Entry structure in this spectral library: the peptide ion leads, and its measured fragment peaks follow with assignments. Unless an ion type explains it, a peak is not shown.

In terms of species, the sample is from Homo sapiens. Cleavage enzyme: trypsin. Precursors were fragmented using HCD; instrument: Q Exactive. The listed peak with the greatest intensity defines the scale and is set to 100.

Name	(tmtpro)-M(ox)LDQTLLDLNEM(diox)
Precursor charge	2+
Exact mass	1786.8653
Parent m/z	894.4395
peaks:
Peak: 293.080, Intensity: 100 y2-H2O
Peak: 909.467, Intensity: 58 b5
Peak: 680.361, Intensity: 52 b3
Peak: 616.362, Intensity: 51 b3-CH4SO
Peak: 891.456, Intensity: 46 b5-H2O
Peak: 452.250, Intensity: 45 b1
Peak: 182.048, Intensity: 41 y1
Peak: 808.419, Intensity: 41 b4
Peak: 845.468, Intensity: 38 b5-CH4SO
Peak: 1186.665, Intensity: 29 b8-CH4SO
Peak: 565.334, Intensity: 27 b2
Peak: 1022.551, Intensity: 26 b6
Peak: 744.420, Intensity: 24 b4-CH4SO
Peak: 305.214, Intensity: 22 cleaved tag
Peak: 958.551, Intensity: 21 b6-CH4SO
Peak: 102.055, Intensity: 18 E immonium
Peak: 311.090, Intensity: 17 y2
Peak: 408.107, Intensity: 16 y3-NH3
Peak: 425.134, Intensity: 15 y3
Peak: 1250.664, Intensity: 14 b8
Peak: 342.203, Intensity: 13 int(LLD)
Peak: 1071.635, Intensity: 11 b7-CH4SO
Peak: 101.071, Intensity: 10 Q immonium
Certainty: 0.90

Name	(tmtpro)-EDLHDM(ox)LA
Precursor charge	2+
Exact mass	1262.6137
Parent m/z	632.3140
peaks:
Peak: 457.731, Intensity: 100 b5++
Peak: 110.072, Intensity: 91 H immonium
Peak: 549.284, Intensity: 75 b2
Peak: 662.368, Intensity: 64 b3
Peak: 400.217, Intensity: 21 b4++
Peak: 253.093, Intensity: 16 int(HD)
Peak: 263.070, Intensity: 13 int(DM(ox))
Peak: 366.178, Intensity: 11 int(DLH)
Peak: 531.248, Intensity: 11 b6++
Peak: 634.373, Intensity: 10 a3
Peak: 251.150, Intensity: 8 int(LH)
Peak: 434.257, Intensity: 6 b1
Peak: 233.132, Intensity: 6 int(M(ox)L-CO)
Peak: 771.432, Intensity: 5 a4
Peak: 538.262, Intensity: 5 y5-CH4SO
Peak: 448.726, Intensity: 5 b5-H2O++
Peak: 513.212, Intensity: 4 int(LHDM(ox))
Peak: 799.427, Intensity: 4 b4
Peak: 305.214, Intensity: 4 cleaved tag
Peak: 914.453, Intensity: 3 b5
Peak: 203.139, Intensity: 3 y2
Peak: 602.259, Intensity: 3 y5
Peak: 651.346, Intensity: 3 y6-CH4SO
Peak: 600.316, Intensity: 3 precursor-CH4SO++
Peak: 400.130, Intensity: 2 int(HDM(ox))
Peak: 223.155, Intensity: 2 int(LH-CO)
Peak: 481.204, Intensity: 2 int(DLHD)
Peak: 261.127, Intensity: 2 int(M(ox)L)
Certainty: 0.95

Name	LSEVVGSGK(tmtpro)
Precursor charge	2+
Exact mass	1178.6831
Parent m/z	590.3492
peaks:
Peak: 652.395, Intensity: 100 y4
Peak: 312.155, Intensity: 81 b3-H2O
Peak: 183.113, Intensity: 64 b2-H2O
Peak: 201.123, Intensity: 46 b2
Peak: 751.464, Intensity: 45 y5
Peak: 508.342, Intensity: 40 y2
Peak: 102.055, Intensity: 39 E immonium
Peak: 330.166, Intensity: 38 b3
Peak: 217.082, Intensity: 33 int(SE)
Peak: 316.150, Intensity: 32 int(SEV)
Peak: 595.374, Intensity: 27 y3
Peak: 451.320, Intensity: 24 y1
Peak: 199.071, Intensity: 17 int(SE-H2O)
Peak: 305.214, Intensity: 16 cleaved tag
Peak: 173.129, Intensity: 15 a2
Peak: 229.119, Intensity: 15 int(EV)
Peak: 401.240, Intensity: 15 a4
Peak: 429.235, Intensity: 12 b4
Peak: 171.149, Intensity: 11 int(VV-CO)
Peak: 298.139, Intensity: 9 int(SEV-H2O)
Peak: 634.385, Intensity: 9 y4-H2O
Peak: 199.144, Intensity: 8 int(VV)
Peak: 411.224, Intensity: 7 b4-H2O
Peak: 189.087, Intensity: 6 int(SE-CO)
Peak: 157.097, Intensity: 5 int(VG)
Peak: 850.528, Intensity: 4 y6
Peak: 317.696, Intensity: 4 y4-H2O++
Certainty: 0.99